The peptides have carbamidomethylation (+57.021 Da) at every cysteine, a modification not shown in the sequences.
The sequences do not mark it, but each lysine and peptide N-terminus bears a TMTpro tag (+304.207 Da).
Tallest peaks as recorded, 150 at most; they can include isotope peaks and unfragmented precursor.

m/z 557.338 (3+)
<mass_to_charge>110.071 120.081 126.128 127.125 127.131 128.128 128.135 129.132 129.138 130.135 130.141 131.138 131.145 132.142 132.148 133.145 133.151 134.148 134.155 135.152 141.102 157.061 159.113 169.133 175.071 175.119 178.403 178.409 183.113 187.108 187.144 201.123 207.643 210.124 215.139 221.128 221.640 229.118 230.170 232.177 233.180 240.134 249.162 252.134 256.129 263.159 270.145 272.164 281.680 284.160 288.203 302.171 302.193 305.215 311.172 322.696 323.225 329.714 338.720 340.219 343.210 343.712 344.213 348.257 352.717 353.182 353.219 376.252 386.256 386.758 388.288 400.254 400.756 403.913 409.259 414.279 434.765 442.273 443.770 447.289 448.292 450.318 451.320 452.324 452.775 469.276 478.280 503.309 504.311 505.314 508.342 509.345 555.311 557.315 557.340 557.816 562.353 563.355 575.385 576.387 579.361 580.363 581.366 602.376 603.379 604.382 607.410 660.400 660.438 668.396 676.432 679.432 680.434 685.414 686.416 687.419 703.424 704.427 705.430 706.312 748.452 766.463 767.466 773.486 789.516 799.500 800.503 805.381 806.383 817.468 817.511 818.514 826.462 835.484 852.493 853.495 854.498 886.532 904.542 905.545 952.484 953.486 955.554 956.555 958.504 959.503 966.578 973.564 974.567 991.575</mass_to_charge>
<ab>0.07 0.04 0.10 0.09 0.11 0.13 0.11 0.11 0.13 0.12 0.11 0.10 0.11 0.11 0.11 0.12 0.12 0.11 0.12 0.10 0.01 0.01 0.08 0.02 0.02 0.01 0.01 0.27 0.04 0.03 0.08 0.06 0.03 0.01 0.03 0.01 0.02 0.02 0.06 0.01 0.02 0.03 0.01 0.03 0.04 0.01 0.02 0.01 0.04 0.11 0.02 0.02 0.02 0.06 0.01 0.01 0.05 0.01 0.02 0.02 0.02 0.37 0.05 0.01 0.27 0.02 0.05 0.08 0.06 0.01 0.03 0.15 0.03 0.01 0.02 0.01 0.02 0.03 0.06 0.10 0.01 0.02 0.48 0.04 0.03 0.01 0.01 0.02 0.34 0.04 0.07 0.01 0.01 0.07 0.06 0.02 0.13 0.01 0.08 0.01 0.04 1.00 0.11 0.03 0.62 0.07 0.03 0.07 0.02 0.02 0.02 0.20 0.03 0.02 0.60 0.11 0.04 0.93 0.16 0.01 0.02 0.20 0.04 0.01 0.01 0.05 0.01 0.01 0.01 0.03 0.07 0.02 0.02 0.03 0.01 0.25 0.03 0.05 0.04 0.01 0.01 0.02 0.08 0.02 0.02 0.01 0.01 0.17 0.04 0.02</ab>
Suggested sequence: AAGVTISSVEK
Chance of being right: 0.99
Not ruled out: none close
Elemental formula: C61[13C]14H130N14[15N]4O23 | Theoretical neutral mass: 1668.9907 Da | Share of listed intensity explained: 75% | Backbone bonds with an ion: 10 of 10 | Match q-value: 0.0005 | From protein: Pyrroline-5-carboxylate reductase 2 (PYCR2, Q96C36) | Protein positions: 96-106 | Protein's organism: Homo sapiens | Observed mass: 1668.992 Da
Peak annotations: 451.320 = y(1), 580.363 = y(2), 679.432 = y(3), 340.219 = y(3)++, 766.463 = y(4), 853.495 = y(5), 966.578 = y(6), 376.252 = b(1), 447.289 = b(2), 504.311 = b(3), 603.379 = b(4), 704.427 = b(5), 817.511 = b(6), 904.542 = b(7), 991.575 = b(8), 562.353 = y(2)-H2O, 281.680 = y(2)-H2O++, 748.452 = y(4)-H2O, 835.484 = y(5)-H2O, 686.416 = b(5)-H2O, 799.500 = b(6)-H2O, 886.532 = b(7)-H2O, 973.564 = b(8)-H2O, 348.257 = a(1), 575.385 = a(4), 676.432 = a(5), 789.516 = a(6), 557.340 = p+++, 157.061 = int SS-H2O, 159.113 = int SV-CO, 175.071 = int SS, 183.113 = int VT-H2O, 187.108 = int SV, 187.144 = int TI-CO, 201.123 = int VT, 215.139 = int TI, 229.118 = int VE, 284.160 = int TIS-H2O, 302.171 = int TIS, 305.215 = cleaved tag, 126.128 = reporter, 127.125 = reporter, 127.131 = reporter, 128.128 = reporter, 128.135 = reporter, 129.132 = reporter, 129.138 = reporter, 130.135 = reporter, 130.141 = reporter, 131.138 = reporter, 131.145 = reporter, 132.142 = reporter, 132.148 = reporter, 133.145 = reporter, 133.151 = reporter, 134.148 = reporter, 134.155 = reporter, 135.152 = reporter, 448.292 = b(2) M+1, 452.324 = y(1) M+1, 505.314 = b(3) M+1, 563.355 = y(2)-H2O M+1, 576.387 = a(4) M+1, 581.366 = y(2) M+1, 604.382 = b(4) M+1, 680.434 = y(3) M+1, 687.419 = b(5)-H2O M+1, 705.430 = b(5) M+1, 767.466 = y(4) M+1, 800.503 = b(6)-H2O M+1, 818.514 = b(6) M+1, 854.498 = y(5) M+1, 905.545 = b(7) M+1, 974.567 = b(8)-H2O M+1

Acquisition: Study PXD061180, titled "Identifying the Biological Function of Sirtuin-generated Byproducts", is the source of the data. The sample originates from Homo sapiens. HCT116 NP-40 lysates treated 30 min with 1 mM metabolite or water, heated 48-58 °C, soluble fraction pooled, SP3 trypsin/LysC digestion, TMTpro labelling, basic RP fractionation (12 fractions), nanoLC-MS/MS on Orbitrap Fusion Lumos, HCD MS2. The sample: strain: HCT116; material: cell lysate; extract: soluble fraction after 48-58 °C heat gradient; multiplexed treatments: water control, O-acetyl-ADP-ribose, ADP-ribose, nicotinamide, NAD, AMP (1 mM each). Protease: trypsin. MS2 spectra: HCD, acquired on Orbitrap Fusion Lumos.